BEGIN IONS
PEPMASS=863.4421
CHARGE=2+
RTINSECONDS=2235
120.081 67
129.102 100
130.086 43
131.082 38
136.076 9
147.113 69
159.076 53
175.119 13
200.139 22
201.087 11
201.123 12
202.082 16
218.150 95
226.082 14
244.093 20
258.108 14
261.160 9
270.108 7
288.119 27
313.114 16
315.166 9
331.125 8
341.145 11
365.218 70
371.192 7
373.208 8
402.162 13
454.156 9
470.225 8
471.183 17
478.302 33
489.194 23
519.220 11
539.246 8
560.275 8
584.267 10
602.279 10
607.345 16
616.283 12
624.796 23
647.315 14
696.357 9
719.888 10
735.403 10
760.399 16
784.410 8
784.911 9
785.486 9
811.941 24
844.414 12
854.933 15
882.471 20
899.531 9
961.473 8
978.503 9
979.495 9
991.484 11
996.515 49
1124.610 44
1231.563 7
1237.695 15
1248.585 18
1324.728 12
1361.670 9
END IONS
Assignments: 129.102 is y(1)-18 | 218.150 is y(2) | 365.218 is y(3) | 147.113 is y(1) | 120.081 is imm(F) | 159.076 is b(2) | 996.515 is y(8) | 1124.610 is y(9) | 130.086 is y(1)-17 | 131.082 is a(2) | 478.302 is y(4) | 288.119 is b(3) | 489.194 is b(5) | 624.796 is b(11)(2+) | 200.139 is y(2)-18 | 244.093 is internal EN | 882.471 is y(7) | 1248.585 is b(11) | 471.183 is b(5)-18 | 607.345 is y(5) | 202.082 is internal NS | 313.114 is internal ENS-18 | 854.933 is parent-17(2+) | 1237.695 is y(10) | 258.108 is internal QE | 226.082 is internal EN-18 | 402.162 is b(4) | 201.123 is y(2)-17 | 1324.728 is y(11) | 844.414 is b(8) | 616.283 is b(11)-17(2+) | 519.220 is internal NFQE | 991.484 is b(9) | 201.087 is internal AE | 584.267 is b(6)-18 | 735.403 is y(6) | 719.888 is y(12)(2+) | 602.279 is b(6) | 784.911 is y(13)(2+) iso1 | 315.166 is internal NSL | 261.160 is internal LF | 979.495 is y(8)-17 | 1361.670 is b(12) | 978.503 is y(8)-18 | 784.410 is y(13)(2+) | 331.125 is internal ENS | 560.275 is b(10)(2+) | 1231.563 is b(11)-17 | 270.108 is b(3)-18 | 371.192 is internal QEL
Best match: SAENSLKNFQELFAK [99%]
Calculated monoisotopic mass: 1724.8733 Da
Bonds covered: 13 of 14
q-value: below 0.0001
Protein match: 2,3-bisphosphoglycerate-independent phosphoglycerate mutase (gpmI, B6EHF5)
Species: Aliivibrio salmonicida
Measured neutral mass: 1724.870 Da
Stretches of unproven order: S1-A2

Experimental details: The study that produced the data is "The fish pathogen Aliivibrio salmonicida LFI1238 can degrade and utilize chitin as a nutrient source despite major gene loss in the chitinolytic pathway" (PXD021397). Origin (species): Aliivibrio salmonicida LFI1238. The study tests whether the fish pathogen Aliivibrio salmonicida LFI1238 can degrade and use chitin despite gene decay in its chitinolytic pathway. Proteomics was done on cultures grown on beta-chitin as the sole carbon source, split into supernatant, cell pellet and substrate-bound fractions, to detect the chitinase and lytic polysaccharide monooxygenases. Conditions of this sample: strain: LFI1238; medium: minimal medium with 1% beta-chitin as sole carbon source; time: mid-exponential phase. Proteolysis: trypsin. Instrument and fragmentation method: Q Exactive, HCD.